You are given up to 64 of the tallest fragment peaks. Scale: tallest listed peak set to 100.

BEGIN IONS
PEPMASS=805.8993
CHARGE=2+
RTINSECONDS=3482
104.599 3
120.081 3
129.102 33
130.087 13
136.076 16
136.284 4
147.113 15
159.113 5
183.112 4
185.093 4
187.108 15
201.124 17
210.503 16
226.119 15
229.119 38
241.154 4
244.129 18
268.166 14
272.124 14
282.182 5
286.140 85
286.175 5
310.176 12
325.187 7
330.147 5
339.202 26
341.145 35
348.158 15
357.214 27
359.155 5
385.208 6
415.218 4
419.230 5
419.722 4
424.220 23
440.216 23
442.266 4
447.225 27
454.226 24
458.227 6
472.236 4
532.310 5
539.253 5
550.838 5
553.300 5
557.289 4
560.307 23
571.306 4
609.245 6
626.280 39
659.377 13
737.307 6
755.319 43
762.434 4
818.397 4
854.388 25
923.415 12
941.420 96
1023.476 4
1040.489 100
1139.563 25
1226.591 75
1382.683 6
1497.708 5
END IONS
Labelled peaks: y1 +K (147.113), y2 +Y (310.176), y3 +N (424.220), y4 +D (539.253), y5 +S (626.280), y6 +E (755.319), y7 +V (854.388), y8 +S (941.420), y9 +V (1040.489), y10 +V (1139.563), y11 +S (1226.591), y13 +GV (1382.683), y14 +N[Deamidated] (1497.708), b2 +IN[Deamidated] (229.119), b3 +G (286.140), b4 +V (385.208), b5 +S (472.236), b6 +V (571.306), y1-H2O (129.102), y1-NH3 (130.087), y5-NH3 (609.245), y6-H2O (737.307), y8-H2O (923.415), y9-NH3 (1023.476), b5-H2O (454.226), b6-H2O (553.300), a2 (201.124), a4 (357.214), int(VS-CO) (159.113), int(VS) (187.108), int(GVS-H2O) (226.119), int(GVS) (244.129), int(VSV-H2O) (268.166), int(N[Deamidated]GV) (272.124), int(VSV) (286.175), int(N[Deamidated]GVS) (359.155), int(VSVE) (415.218), Imm-Y (136.076)
Likeliest peptide: IN[Deamidated]GVSVVSVESDNYK (confidence 99%)
Modified residues: deamidation on N2 | Chemical formula: C69H111N17O27 | Theoretical neutral mass: 1609.7835 Da | Error: +0.3 ppm | Bonds covered: 14 of 14 | Protein: inorganic diphosphatase (ppaC, Q18D73) | Species: Clostridioides difficile | Precursor neutral mass: 1609.784 Da

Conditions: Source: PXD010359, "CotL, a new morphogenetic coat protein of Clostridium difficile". Taxon: Clostridioides difficile 630. The sample: strain: 630; material: spores; extract: total spore proteins, urea 8 M. The digestion used trypsin. Instrument = Q Exactive HF; fragmentation = HCD.